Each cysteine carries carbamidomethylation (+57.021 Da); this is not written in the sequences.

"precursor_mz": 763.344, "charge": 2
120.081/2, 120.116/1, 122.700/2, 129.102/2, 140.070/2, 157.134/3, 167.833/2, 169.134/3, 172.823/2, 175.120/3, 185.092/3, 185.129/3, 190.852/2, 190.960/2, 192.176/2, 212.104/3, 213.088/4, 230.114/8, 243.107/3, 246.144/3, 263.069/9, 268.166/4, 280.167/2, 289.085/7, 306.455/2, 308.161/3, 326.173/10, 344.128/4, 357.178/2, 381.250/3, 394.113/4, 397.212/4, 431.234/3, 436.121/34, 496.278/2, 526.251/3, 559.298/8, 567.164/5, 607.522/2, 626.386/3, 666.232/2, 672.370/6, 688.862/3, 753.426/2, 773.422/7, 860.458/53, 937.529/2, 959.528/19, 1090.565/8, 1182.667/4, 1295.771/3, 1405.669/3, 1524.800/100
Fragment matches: 175.120 [y1], 431.234 [y3], 559.298 [y4], 672.370 [y5], 773.422 [y6], 860.458 [y7], 959.528 [y8], 1090.565 [y9], 289.085 [b2], 436.121 [b3], 567.164 [b4], 666.232 [b5], 263.069 [int. DM[Oxidation]]
Candidate: [Acetyl]-MDM[Oxidation]MVSTLQQQR 0.98
Molecular formula: C60H104N18O22S3
Calculated mass: 1524.6735 Da
Explained intensity: 44%
Backbone bonds with an ion: 9 of 11
Observed mass: 1524.673 Da
Residues whose order the peaks leave open: M1-D2

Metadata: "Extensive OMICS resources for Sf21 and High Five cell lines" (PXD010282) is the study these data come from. The study covers Spodoptera frugiperda and Trichoplusia ni. Recorded for this sample: strain: High Five; material: cells; extract: tryptic peptides, high pH reversed-phase prefractionated; method: MaxQuant Andromeda peak list, HCD FTMS. Digestion was done with trypsin. Note that fragments of known charge are reported as if singly charged.